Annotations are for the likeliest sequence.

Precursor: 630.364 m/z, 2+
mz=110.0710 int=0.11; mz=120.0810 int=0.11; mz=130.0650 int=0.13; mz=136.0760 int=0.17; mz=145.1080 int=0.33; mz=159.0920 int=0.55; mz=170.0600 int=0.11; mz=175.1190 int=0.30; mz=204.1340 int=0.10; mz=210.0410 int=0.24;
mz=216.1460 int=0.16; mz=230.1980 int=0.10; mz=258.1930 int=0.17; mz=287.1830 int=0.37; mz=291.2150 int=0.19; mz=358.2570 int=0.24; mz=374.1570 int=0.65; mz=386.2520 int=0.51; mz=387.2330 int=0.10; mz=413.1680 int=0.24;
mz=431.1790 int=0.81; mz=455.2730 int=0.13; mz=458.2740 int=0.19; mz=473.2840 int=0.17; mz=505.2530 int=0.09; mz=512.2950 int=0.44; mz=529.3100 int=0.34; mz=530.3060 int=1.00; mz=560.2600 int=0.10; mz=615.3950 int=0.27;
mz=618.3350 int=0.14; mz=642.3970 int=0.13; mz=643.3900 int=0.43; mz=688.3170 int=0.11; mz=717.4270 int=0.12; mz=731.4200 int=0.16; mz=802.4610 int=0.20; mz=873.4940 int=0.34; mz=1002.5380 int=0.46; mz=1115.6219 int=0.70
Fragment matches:
159.0920,W immonium
1002.5380,y9
873.4940,y8
529.3100,b4
145.1080,cleaved tag
175.1190,y1
802.4610,y7
458.2740,b3
258.1930,b1
731.4200,y6
618.3350,y5
642.3970,b5
230.1980,a1
387.2330,b2
505.2530,y4
Candidate peptides:
1. (itraq4)-LEAAILSGWR | firm, 99%
Modifications: an iTRAQ 4-plex tag on the N-terminus | Explained intensity: 32% | Cleavages seen: 7 of 9 | Species: Mus musculus | Precursor neutral mass: 1258.713 Da | Order not fixed by the main ion series: S7-W9

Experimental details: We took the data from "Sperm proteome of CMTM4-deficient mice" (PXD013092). Origin (species): Mus musculus. Recorded for this sample: material: sperm; itraq mix: Cmtm4 knockout and wild type. Protease for the digest: trypsin. Acquisition instrument: Q Exactive.